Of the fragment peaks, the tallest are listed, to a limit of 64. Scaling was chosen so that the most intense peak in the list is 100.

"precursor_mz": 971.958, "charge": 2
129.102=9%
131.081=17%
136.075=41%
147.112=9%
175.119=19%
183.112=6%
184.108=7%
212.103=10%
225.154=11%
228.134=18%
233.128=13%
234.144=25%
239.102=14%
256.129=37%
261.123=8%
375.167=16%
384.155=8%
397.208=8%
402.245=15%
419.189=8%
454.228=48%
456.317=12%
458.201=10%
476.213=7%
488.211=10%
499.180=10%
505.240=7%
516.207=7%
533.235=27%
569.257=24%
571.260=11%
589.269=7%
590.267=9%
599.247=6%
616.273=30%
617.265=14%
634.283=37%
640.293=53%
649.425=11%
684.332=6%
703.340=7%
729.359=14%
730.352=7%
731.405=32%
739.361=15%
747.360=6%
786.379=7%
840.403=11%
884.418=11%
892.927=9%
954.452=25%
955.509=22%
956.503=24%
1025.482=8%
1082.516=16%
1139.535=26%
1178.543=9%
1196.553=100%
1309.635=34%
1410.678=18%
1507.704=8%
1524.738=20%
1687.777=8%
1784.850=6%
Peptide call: (cam)-TPYNTLGGGANTVADGYSK
Match probability: 0.55
Alternative assignments: nothing close
Precursor neutral mass: 1941.901 Da
Fragment ions:
129.10: y(1)-H2O+
131.08: a(1)+
136.08: Imm-Y
147.11: y(1)+
228.13: a(2)+
233.13: internal-PY-CO
234.14: y(2)+
256.13: b(2)+
261.12: internal-PY
375.17: internal-PYN
397.21: y(3)+
419.19: b(3)+
454.23: y(4)+
476.21: internal-PYNT
505.24: a(4)+
516.21: b(4)-NH3+
533.24: b(4)+
569.26: y(5)+
590.27: y(13)-NH3++
616.27: b(5)-H2O+
617.27: b(5)-NH3+
634.28: b(5)+
640.29: y(6)+
729.36: b(6)-H2O+
739.36: y(7)+
747.36: b(6)+
786.38: b(7)-H2O+
840.40: y(8)+
884.42: y(18)-NH3++
892.93: y(18)++
954.45: y(9)+
1025.48: y(10)+
1082.52: y(11)+
1139.54: y(12)+
1178.54: y(13)-H2O+
1196.55: y(13)+
1309.64: y(14)+
1410.68: y(15)+
1507.70: y(16)-NH3+
1524.74: y(16)+
1687.78: y(17)+
1784.85: y(18)+

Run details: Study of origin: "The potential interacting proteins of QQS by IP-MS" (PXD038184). The analysed material came from Arabidopsis thaliana. The protease used was trypsin. Setup: LTQ, HCD.